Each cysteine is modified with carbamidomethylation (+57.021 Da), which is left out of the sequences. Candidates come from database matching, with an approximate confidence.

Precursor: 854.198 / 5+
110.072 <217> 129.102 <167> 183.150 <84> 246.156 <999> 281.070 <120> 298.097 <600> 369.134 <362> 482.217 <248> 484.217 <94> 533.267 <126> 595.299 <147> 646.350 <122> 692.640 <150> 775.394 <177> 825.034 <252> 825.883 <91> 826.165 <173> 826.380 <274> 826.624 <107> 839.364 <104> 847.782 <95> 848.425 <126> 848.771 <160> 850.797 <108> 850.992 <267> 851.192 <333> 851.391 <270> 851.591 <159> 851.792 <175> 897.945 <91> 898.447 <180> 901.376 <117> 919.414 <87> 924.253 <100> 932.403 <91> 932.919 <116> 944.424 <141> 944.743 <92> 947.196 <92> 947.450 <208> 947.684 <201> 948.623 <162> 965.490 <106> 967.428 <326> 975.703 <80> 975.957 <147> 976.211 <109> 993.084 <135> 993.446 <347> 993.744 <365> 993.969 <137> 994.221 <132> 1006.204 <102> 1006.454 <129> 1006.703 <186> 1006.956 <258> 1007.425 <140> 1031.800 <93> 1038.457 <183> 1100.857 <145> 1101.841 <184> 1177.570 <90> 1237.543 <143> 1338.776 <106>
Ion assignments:
110.072 → H immonium
246.156 → y2
298.097 → b2
369.134 → b3
482.217 → b4
484.217 → b8++
533.267 → y5
595.299 → b5
646.350 → y6
692.640 → y18+++
775.394 → y7
825.034 → y21+++
839.364 → b7
850.797 → precursor-NH3^5
850.992 → precursor-NH3^5 13C
851.192 → precursor-NH3^5 13C2
851.391 → precursor-NH3^5 13C3
897.945 → b15++
898.447 → b15++ 13C
901.376 → y23+++
932.403 → y16++
967.428 → b8
1038.457 → y18++
1100.857 → y28+++
1177.570 → b10
Best hit: CHAIIDEQPLIFKNDPYHPDHFNCANCGKELTADAR
P(correct): 90%
Formula: C184H276N54O58S3
Theoretical neutral mass: 4265.9470 Da
Backbone bonds with an ion: 15 of 35
Species: Homo sapiens
Order not fixed by the main ion series: C1-H2, D6-E7, P9-L10, I11-K13, N14-D15, P16-H18, P19-D20, H21-K29, T32-D34, A35-R36

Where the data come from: The sample material stems from Homo sapiens. Conditions of this sample: extract: whole proteome; method: triplex SILAC (light/medium/heavy), basic reversed-phase fractionation, Q Exactive; silac mix: light DMSO, medium lenalidomide 1 uM, heavy lenalidomide 10 uM; fraction: 07. The digesting enzyme was trypsin. How were the ions fragmented? By HCD.